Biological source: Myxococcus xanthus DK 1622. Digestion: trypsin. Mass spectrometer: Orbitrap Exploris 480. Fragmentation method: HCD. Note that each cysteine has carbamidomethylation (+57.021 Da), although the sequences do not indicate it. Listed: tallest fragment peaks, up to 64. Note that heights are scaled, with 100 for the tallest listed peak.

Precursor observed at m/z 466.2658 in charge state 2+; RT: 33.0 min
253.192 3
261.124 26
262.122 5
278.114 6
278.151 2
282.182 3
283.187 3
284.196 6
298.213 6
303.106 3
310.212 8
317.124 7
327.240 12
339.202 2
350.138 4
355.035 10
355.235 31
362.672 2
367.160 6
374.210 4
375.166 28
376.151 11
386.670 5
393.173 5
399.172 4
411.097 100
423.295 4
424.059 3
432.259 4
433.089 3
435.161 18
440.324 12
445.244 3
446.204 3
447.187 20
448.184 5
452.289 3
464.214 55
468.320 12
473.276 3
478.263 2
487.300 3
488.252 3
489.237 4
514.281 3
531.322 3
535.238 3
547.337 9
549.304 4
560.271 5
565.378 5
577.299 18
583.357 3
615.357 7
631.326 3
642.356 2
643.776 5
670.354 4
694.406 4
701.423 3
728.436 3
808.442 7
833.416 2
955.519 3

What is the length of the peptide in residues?
Number of residues: 9.

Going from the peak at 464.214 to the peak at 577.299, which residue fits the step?
Delta = 113.085; match: leucine or isoleucine (L/I) (residue mass 113.084).

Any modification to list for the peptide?
No, there is none to report.

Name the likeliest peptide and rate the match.
GIALLPYNA (confidence 0.98)

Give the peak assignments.
298.213 is int. IAL, 327.240 is a4, 350.138 is y3-NH3, 355.235 is b4, 367.160 is y3, 374.210 is int. LPY, 375.166 is int. PYN, 440.324 is a5, 446.204 is y4-H2O, 447.187 is y4-NH3, 464.214 is y4, 468.320 is b5, 488.252 is int. LPYN, 560.271 is y5-NH3, 565.378 is b6, 577.299 is y5, 728.436 is b7

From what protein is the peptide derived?
Small ribosomal subunit protein bS18 (rpsR, Q1D290), residues 120 to 128.

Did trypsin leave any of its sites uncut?
Zero.

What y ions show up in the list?
y3, y4 and y5.

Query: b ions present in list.
b4, b5, b6 and b7.